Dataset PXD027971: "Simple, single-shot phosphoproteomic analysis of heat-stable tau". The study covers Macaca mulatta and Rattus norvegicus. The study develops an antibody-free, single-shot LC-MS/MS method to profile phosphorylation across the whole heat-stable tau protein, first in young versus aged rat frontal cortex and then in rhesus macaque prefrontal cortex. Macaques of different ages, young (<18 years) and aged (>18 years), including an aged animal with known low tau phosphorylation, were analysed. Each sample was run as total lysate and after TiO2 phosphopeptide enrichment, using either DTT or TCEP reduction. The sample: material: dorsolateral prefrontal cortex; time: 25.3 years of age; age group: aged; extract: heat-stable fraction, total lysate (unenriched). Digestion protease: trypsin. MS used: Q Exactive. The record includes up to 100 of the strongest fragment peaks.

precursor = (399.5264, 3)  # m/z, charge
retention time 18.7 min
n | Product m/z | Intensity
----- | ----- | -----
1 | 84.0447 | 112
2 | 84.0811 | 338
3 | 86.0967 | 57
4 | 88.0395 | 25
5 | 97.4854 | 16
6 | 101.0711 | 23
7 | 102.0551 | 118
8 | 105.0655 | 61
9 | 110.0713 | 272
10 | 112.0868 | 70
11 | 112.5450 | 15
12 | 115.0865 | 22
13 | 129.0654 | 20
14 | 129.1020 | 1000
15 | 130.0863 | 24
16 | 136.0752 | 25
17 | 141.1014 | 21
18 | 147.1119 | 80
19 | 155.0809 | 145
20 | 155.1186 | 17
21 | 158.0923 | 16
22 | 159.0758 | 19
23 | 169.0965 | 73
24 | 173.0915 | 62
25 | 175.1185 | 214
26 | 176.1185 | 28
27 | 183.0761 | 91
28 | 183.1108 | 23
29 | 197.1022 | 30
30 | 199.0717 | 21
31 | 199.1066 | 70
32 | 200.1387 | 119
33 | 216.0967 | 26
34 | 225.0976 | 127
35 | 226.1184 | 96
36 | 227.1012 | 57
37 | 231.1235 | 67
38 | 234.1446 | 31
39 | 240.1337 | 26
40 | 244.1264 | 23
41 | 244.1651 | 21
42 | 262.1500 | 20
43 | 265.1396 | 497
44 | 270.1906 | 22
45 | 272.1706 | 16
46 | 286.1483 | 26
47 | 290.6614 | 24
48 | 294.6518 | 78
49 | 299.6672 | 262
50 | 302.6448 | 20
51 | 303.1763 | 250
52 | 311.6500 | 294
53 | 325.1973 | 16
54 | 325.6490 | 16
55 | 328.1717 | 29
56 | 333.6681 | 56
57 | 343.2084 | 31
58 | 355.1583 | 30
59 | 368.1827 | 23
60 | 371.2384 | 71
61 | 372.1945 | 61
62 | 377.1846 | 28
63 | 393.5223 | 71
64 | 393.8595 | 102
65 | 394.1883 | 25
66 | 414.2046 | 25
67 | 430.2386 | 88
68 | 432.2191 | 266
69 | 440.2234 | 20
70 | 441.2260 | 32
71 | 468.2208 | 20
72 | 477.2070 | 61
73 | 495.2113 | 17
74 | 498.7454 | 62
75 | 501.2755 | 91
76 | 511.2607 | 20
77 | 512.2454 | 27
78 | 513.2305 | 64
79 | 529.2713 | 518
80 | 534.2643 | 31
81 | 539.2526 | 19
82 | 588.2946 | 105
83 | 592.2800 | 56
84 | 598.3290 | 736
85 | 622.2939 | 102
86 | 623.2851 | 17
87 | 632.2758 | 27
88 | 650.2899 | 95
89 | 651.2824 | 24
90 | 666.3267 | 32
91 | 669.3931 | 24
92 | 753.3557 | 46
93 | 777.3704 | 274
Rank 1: EADKSHPEQR (0.99)
PTMs: none
Chemical formula: C48H77N17O19
Theoretical neutral mass: 1195.5582 Da
Error: -0.7 ppm
Explained intensity: 42%
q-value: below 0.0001
Observed mass: 1195.557 Da
Order not shown by the fragments: D3-K4
Assignments: 175.1185 = y1 +R; 303.1763 = y2 +Q; 432.2191 = y3 +E; 529.2713 = y4 +P; 265.1396 = y4++; 666.3267 = y5 +H; 333.6681 = y5++; 753.3557 = y6 +S; 377.1846 = y6++; 498.7454 = y8++ +DK; 534.2643 = y9++ +A; 158.0923 = y1-NH3; 286.1483 = y2-NH3; 414.2046 = y3-H2O; 511.2607 = y4-H2O; 512.2454 = y4-NH3; 368.1827 = y6-H2O++; 183.0761 = b2-H2O; 513.2305 = b5-H2O; 650.2899 = b6-H2O; 325.6490 = b6-H2O++; 102.0551 = a1; 173.0915 = a2; 393.5223 = parent-H2O+++; 355.1583 = internal PEQ; 468.2208 = internal DKSH; 84.0447 = imm(E-H2O); 84.0811 = imm(K-NH3); 88.0395 = imm(D); 101.0711 = imm(Q); 110.0713 = imm(H); 112.0868 = imm(R-NH3); 393.8595 = parent-H2O+++ isotope